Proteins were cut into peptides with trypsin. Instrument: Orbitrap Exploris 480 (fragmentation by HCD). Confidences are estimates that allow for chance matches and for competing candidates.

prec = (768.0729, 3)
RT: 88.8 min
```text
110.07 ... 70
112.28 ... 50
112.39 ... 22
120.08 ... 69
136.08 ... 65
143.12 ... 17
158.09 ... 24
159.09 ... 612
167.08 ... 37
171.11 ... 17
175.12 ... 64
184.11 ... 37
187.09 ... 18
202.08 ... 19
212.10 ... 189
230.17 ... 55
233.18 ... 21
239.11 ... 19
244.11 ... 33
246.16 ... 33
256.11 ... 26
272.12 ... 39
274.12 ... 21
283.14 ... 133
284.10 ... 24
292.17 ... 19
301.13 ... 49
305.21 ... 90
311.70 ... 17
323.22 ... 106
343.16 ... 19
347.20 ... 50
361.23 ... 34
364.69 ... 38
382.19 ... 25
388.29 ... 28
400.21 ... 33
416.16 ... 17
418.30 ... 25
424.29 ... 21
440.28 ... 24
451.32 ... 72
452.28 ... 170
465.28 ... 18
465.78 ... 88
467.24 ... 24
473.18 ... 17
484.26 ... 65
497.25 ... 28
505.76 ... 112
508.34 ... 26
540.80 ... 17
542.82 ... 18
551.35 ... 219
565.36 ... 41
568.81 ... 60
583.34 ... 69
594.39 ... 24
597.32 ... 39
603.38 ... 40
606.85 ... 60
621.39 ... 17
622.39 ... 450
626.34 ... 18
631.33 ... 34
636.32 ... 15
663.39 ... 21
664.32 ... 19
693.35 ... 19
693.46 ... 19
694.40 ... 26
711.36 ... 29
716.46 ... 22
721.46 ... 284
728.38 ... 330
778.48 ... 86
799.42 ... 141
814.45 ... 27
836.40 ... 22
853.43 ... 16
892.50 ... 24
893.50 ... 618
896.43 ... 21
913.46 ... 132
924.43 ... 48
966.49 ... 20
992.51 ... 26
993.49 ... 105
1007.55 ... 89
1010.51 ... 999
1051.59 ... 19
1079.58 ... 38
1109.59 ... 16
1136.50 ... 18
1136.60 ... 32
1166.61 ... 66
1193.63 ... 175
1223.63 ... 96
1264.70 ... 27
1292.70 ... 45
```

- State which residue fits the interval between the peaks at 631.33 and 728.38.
  The separation is 97.05, consistent with proline (P) at residue mass 97.05.

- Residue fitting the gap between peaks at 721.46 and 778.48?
  The observed gap, 57.02, agrees with the residue mass of glycine (G), 57.02.

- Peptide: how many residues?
  Length: 19 residues.

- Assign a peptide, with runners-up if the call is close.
  - [TMTpro]-FVAVGDWGGVPNAPFHTAR 0.99

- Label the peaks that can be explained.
  1010.51 → y9
893.50 → b6
159.09 → W immonium
622.39 → b3
728.38 → y6
721.46 → b4
551.35 → b2
212.10 → internal-PN
1193.63 → b9
452.28 → b1
799.42 → y7
283.14 → internal-PNA
913.46 → y8
505.76 → y9²⁺
993.49 → y9-NH3
1223.63 → y12
305.21 → cleaved tag
778.48 → b5
110.07 → H immonium
120.08 → F immonium
1166.61 → y11
484.26 → y4
175.12 → y1
347.20 → y3
301.13 → internal-WGG
1292.70 → b10
272.12 → internal-VGD
1079.58 → b7
364.69 → y6²⁺
184.11 → internal-PN-CO
631.33 → y5
246.16 → y2
400.21 → y7²⁺
244.11 → internal-WG
1136.60 → b8
711.36 → y6-NH3
497.25 → y9-NH3²⁺
1264.70 → a10
992.51 → y9-H2O
382.19 → internal-PFH
594.39 → a3
158.09 → y1-NH3
467.24 → y4-NH3
424.29 → a1
896.43 → y8-NH3
664.32 → internal-PNAPFH
1051.59 → a7
693.46 → a4
343.16 → internal-AVGD
239.11 → internal-HT
143.12 → internal-VA-CO
171.11 → internal-VA
416.16 → internal-GDWG
1109.59 → y10

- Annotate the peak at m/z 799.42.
  What appears at m/z 799.42 is y7, namely the last 7 residues (APFHTAR), charge 1+.